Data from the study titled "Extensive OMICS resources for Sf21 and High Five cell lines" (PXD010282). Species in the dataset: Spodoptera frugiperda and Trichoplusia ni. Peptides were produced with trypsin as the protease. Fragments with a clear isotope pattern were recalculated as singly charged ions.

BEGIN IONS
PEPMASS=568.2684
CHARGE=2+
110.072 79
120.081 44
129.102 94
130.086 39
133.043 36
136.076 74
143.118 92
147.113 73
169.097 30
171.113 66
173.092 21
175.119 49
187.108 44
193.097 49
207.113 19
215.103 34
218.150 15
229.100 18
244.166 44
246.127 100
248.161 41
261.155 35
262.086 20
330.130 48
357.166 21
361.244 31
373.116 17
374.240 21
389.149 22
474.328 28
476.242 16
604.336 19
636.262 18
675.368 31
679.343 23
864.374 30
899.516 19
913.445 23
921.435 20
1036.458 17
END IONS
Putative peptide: VDDMATELNK, probability 99%
PTMs: none
Calculated mass: 1134.5227 Da
Mass error: -0.4 ppm
Explained intensity: 31%
Cleavages seen: 8 of 9
What each peak is:
147.11  y1 +K
261.16  y2 +N
374.24  y3 +L
604.34  y5 +TE
675.37  y6 +A
921.44  y8 +DM
1036.46  y9 +D
215.10  b2 +VD
330.13  b3 +D
129.10  y1-H2O
130.09  y1-NH3
187.11  a2